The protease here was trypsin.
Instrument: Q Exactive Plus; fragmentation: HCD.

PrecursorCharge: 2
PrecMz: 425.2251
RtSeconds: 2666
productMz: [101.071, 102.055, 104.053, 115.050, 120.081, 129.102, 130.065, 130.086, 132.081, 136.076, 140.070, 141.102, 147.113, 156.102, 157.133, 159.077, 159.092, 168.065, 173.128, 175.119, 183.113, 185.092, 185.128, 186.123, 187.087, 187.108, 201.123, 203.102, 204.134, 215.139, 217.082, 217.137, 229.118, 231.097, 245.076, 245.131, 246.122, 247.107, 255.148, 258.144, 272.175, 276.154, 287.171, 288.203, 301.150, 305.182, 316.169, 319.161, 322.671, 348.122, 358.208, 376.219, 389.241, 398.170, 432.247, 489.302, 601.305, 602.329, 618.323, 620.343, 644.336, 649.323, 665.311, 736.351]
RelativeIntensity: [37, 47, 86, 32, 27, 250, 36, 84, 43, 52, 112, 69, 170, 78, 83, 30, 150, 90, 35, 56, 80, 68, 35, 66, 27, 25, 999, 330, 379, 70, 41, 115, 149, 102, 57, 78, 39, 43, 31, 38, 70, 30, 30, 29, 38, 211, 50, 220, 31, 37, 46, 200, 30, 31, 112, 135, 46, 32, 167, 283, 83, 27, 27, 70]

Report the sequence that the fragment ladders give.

Precursor (2+) at m/z 425.2251: neutral mass 848.436 Da.

y-ion ladder, read starting at the C-terminus, from H2O plus a proton (19.018):
y1 147.113: +128.095 = K
y2 276.154: +129.041 = E
y3 389.241: +113.087 = L/I
y5 649.323: +260.082 = possibly E + M (order not shown)
y6 736.351: +87.028 = S
What is left from the last y ion to MH+: 113.09 = L/I

Together the steps give LS[260.082 Da]LEK, with each open stretch written as its mass. L = Leu or Ile.

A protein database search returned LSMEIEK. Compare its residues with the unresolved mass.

ME accounts for the 260.082 gap (calc. 260.083).
Peptide mass: 848.431 Da (calculated).

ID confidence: 90%
Alternatives: LSEIMEK (confidence 5%)
Identified fragments, taking the likeliest candidate:
102.055  E immonium
104.053  M immonium
129.102  y1-H2O
130.086  y1-NH3
147.113  y1
173.128  a2
183.113  b2-H2O
201.123  b2
258.144  y2-H2O
276.154  y2
348.122  internal-SME
389.241  y3
649.323  y5
736.351  y6